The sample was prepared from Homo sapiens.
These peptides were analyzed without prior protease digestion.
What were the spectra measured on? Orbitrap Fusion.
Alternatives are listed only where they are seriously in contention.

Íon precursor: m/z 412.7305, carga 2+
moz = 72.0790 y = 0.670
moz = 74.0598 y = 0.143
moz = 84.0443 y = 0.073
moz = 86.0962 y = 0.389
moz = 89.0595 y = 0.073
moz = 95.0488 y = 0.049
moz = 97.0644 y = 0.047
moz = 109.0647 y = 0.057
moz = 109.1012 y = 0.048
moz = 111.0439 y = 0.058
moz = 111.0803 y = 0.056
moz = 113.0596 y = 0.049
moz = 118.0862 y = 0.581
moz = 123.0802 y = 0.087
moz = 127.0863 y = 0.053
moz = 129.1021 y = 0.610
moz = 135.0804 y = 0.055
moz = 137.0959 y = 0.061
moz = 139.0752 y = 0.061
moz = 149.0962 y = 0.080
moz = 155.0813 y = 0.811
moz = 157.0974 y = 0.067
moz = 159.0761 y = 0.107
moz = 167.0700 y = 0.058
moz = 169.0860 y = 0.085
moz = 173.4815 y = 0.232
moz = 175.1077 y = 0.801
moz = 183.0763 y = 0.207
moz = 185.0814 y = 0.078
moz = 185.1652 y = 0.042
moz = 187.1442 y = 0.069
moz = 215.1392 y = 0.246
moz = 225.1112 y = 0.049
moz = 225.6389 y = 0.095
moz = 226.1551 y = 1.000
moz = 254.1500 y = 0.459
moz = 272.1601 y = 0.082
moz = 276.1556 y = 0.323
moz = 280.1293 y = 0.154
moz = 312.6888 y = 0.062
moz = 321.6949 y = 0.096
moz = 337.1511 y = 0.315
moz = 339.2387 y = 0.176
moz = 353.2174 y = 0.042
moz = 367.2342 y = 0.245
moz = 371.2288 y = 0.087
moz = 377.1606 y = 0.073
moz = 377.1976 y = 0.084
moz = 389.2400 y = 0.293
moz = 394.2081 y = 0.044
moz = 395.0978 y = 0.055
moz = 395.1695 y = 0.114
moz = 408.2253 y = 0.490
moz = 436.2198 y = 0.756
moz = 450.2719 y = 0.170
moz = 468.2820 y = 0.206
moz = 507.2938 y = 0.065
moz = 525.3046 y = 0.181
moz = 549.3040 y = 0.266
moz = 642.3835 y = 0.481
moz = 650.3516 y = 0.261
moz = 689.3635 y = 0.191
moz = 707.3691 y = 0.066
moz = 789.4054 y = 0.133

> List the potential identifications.
(-17.03)-QAPGVITGV
Estimated probability: 0.99

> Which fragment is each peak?
* 72.08 = imm V
* 74.06 = imm T
* 84.04 = a1
* 86.10 = imm L/I
* 118.09 = y1
* 155.08 = a2
* 157.10 = y2-18
* 159.08 = int. TG
* 175.11 = y2
* 183.08 = b2
* 187.14 = int. IT-28
* 215.14 = int. IT
* 254.15 = int. PGV
* 272.16 = int. ITG
* 276.16 = y3
* 280.13 = b3
* 337.15 = b4
* 367.23 = int. PGVI
* 371.23 = y4-18
* 389.24 = y4
* 408.23 = a5
* 436.22 = b5
* 468.28 = int. PGVIT
* 525.30 = int. PGVITG
* 549.30 = b6
* 642.38 = y7
* 650.35 = b7
* 689.36 = b8-18
* 707.37 = b8

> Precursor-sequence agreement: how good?
Using the theoretical m/z of 412.7293, one obtains an error of +3.0 ppm.